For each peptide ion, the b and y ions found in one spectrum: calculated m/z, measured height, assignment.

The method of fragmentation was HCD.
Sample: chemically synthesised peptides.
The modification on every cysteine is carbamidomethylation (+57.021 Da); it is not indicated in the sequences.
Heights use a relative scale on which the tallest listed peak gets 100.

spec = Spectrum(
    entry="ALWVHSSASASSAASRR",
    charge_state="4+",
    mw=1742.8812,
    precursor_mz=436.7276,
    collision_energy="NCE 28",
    data=[(175.119, 12, "y_1"), (185.128, 18, "b_2"), (367.699, 9, "y_7²⁺"), (403.217, 7, "y_8²⁺"), (425.545, 100, "y_13³⁺"), (446.733, 15, "y_9²⁺"), (458.568, 19, "y_14³⁺"), (482.252, 10, "y_10²⁺"), (520.594, 50, "y_15³⁺"), (525.768, 25, "y_11²⁺"), (558.289, 9, "y_16³⁺"), (569.284, 97, "y_12²⁺"), (637.813, 93, "y_13²⁺"), (687.348, 23, "y_14²⁺"), (707.341, 2, "b_15²⁺")]
)

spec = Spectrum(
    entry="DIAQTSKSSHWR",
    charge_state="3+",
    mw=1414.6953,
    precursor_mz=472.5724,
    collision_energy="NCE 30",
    data=[(175.119, 4, "y_1"), (229.118, 19, "b_2"), (249.632, 1, "y_3²⁺"), (300.155, 2, "b_3"), (361.198, 4, "y_2"), (400.712, 4, "y_6²⁺"), (444.228, 7, "y_7²⁺"), (494.752, 26, "y_8²⁺"), (498.257, 4, "y_3"), (558.781, 11, "y_9²⁺"), (585.289, 19, "y_4"), (594.299, 100, "y_10²⁺"), (672.321, 19, "y_5"), (800.416, 4, "y_6"), (887.448, 9, "y_7"), (988.496, 14, "y_8")]
)

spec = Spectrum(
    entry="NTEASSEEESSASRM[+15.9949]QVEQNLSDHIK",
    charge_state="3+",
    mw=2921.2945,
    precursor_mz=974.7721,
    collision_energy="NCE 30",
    data=[(216.098, 100, "b_2"), (345.140, 33, "b_3"), (397.256, 41, "y_3"), (416.178, 16, "b_4"), (929.957, 12, "y_16²⁺"), (973.473, 20, "y_17²⁺"), (1037.995, 34, "y_18²⁺"), (1083.543, 17, "y_9"), (1102.516, 36, "y_19²⁺"), (1167.037, 19, "y_20²⁺"), (1210.553, 47, "y_21²⁺"), (1254.069, 84, "y_22²⁺"), (1289.588, 49, "y_23²⁺")]
)

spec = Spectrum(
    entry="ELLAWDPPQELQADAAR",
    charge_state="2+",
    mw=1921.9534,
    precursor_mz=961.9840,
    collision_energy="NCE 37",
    data=[(175.119, 7, "y_1"), (243.134, 38, "b_2"), (246.156, 1, "y_2"), (317.193, 23, "y_3"), (356.218, 15, "b_3"), (427.255, 3, "b_4"), (432.220, 4, "y_4"), (501.254, 1, "y_9²⁺"), (503.257, 5, "y_5"), (549.781, 8, "y_10²⁺"), (598.307, 24, "y_11²⁺"), (613.334, 2, "b_5"), (631.316, 6, "y_6"), (728.361, 1, "b_6"), (744.400, 11, "y_7"), (825.414, 1, "b_7"), (873.442, 7, "y_8"), (922.467, 1, "b_8"), (1001.501, 5, "y_9"), (1098.554, 17, "y_10"), (1179.568, 2, "b_10"), (1195.607, 100, "y_11"), (1292.652, 1, "b_11"), (1310.634, 5, "y_12"), (1496.713, 2, "y_13"), (1567.750, 1, "y_14")]
)

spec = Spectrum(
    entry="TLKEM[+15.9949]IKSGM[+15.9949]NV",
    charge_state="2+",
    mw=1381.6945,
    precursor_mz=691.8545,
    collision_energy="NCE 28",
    data=[(215.139, 13, "b_2"), (232.129, 8, "y_2"), (472.277, 16, "b_4"), (576.294, 16, "b_10²⁺"), (584.789, 100, "y_10²⁺"), (619.312, 10, "b_5"), (633.315, 25, "b_11²⁺"), (641.331, 12, "y_11²⁺"), (651.313, 39, "y_6"), (732.396, 17, "b_6"), (764.397, 16, "y_7"), (911.432, 20, "y_8"), (1040.475, 50, "y_9"), (1151.580, 8, "b_10"), (1168.570, 22, "y_10")]
)

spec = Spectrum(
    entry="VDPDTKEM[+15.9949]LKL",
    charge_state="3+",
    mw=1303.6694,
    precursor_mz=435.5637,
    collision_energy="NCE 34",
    data=[(132.102, 25, "y_1"), (187.144, 7, "y_3²⁺"), (215.103, 100, "b_2"), (260.197, 58, "y_2"), (373.281, 9, "y_3"), (389.231, 17, "y_6²⁺"), (439.754, 40, "y_7²⁺"), (497.268, 39, "y_8²⁺"), (520.316, 12, "y_4"), (545.794, 60, "y_9²⁺"), (649.359, 26, "y_5"), (777.454, 16, "y_6"), (878.502, 23, "y_7"), (993.529, 23, "y_8")]
)

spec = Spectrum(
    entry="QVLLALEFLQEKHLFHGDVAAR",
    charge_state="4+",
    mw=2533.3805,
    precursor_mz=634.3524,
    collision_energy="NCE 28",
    data=[(175.119, 8, "y_1"), (228.134, 11, "b_2"), (341.218, 7, "b_3"), (363.188, 7, "y_7²⁺"), (503.264, 7, "y_13³⁺"), (561.794, 5, "y_10²⁺"), (588.310, 12, "y_6"), (589.981, 12, "y_15³⁺"), (625.841, 18, "y_11²⁺"), (632.995, 17, "y_16³⁺"), (670.690, 57, "y_17³⁺"), (690.363, 7, "y_12²⁺"), (694.369, 100, "y_18³⁺"), (725.369, 5, "y_7"), (732.064, 35, "y_19³⁺"), (754.392, 15, "y_13²⁺"), (769.758, 51, "y_20³⁺"), (810.934, 12, "y_14²⁺"), (884.468, 8, "y_15²⁺"), (948.989, 9, "y_16²⁺"), (1041.050, 8, "y_18²⁺")]
)

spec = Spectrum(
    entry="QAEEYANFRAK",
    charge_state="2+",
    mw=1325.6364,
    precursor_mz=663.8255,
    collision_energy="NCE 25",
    data=[(147.113, 11, "y_1"), (200.103, 50, "b_2"), (218.150, 15, "y_2"), (318.185, 1, "y_5²⁺"), (329.146, 32, "b_3"), (353.703, 1, "y_6²⁺"), (374.251, 18, "y_3"), (435.235, 22, "y_7²⁺"), (458.188, 24, "b_4"), (499.756, 15, "y_8²⁺"), (521.319, 24, "y_4"), (564.278, 43, "y_9²⁺"), (590.773, 35, "b_10²⁺"), (599.796, 36, "y_10²⁺"), (621.251, 12, "b_5"), (635.362, 64, "y_5"), (692.289, 6, "b_6"), (706.399, 100, "y_6"), (806.332, 2, "b_7"), (869.463, 82, "y_7"), (953.400, 2, "b_8"), (998.505, 52, "y_8"), (1109.501, 7, "b_9"), (1127.548, 61, "y_9"), (1180.538, 5, "b_10"), (1198.585, 12, "y_10")]
)

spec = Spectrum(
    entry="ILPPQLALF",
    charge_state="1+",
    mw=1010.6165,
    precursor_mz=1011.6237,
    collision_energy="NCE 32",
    data=[(227.175, 3, "b_2"), (279.170, 1, "y_2"), (324.228, 1, "b_3"), (421.281, 1, "b_4"), (549.340, 4, "b_5"), (591.350, 1, "y_5"), (662.424, 4, "b_6"), (688.403, 6, "y_6"), (733.461, 10, "b_7"), (785.456, 100, "y_7"), (846.545, 4, "b_8"), (898.540, 1, "y_8")]
)